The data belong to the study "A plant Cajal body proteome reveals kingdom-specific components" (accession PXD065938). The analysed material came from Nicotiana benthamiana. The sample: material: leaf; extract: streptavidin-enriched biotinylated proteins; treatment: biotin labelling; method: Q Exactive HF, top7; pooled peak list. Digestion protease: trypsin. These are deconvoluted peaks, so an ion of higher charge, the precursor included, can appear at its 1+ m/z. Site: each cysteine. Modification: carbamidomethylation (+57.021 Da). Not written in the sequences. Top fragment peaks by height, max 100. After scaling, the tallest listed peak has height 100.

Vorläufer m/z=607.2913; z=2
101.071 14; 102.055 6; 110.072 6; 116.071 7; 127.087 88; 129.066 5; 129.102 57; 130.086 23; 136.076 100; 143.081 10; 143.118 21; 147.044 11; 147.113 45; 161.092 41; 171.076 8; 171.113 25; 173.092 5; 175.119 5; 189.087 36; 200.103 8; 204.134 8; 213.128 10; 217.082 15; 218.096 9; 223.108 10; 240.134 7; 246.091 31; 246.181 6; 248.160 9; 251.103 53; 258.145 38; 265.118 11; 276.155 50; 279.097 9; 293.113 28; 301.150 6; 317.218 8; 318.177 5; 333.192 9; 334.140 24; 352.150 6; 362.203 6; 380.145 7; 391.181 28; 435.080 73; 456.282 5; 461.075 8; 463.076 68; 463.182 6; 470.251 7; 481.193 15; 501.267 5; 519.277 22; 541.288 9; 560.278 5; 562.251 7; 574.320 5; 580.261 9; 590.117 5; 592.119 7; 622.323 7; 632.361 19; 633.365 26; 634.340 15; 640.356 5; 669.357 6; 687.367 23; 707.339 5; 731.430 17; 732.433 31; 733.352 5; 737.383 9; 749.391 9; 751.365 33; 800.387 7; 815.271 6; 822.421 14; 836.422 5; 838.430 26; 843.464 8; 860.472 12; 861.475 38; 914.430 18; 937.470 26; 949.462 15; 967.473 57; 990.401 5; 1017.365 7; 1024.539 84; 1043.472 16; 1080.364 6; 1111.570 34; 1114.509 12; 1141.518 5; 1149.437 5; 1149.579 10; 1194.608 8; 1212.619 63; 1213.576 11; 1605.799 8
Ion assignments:
| m/z | ion |
|---|---|
| 147.113 | y1 +K |
| 333.192 | y2 +W |
| 470.251 | y3 +H |
| 541.288 | y4 +A |
| 640.356 | y5 +V |
| 800.387 | y6 +C |
| 914.430 | y7 +N |
| 1043.472 | y8 +E |
| 1114.509 | y9 +A |
| 171.113 | b2 +VA |
| 129.102 | y1-H2O |
| 130.086 | y1-NH3 |
| 143.118 | a2 |
| 1213.576 | prec |
| 102.055 | immonium E |
| 110.072 | immonium H |
Peptide candidates:
#1 VAENCVAHWK (prob. 90%)
PTMs: only the fixed ones; Molecular formula: C53H80N16O15S; Calculated monoisotopic mass: 1212.5710 Da; Precursor error: -2.4 ppm; Bond coverage: 9 of 9; Order not fixed by the main ion series: none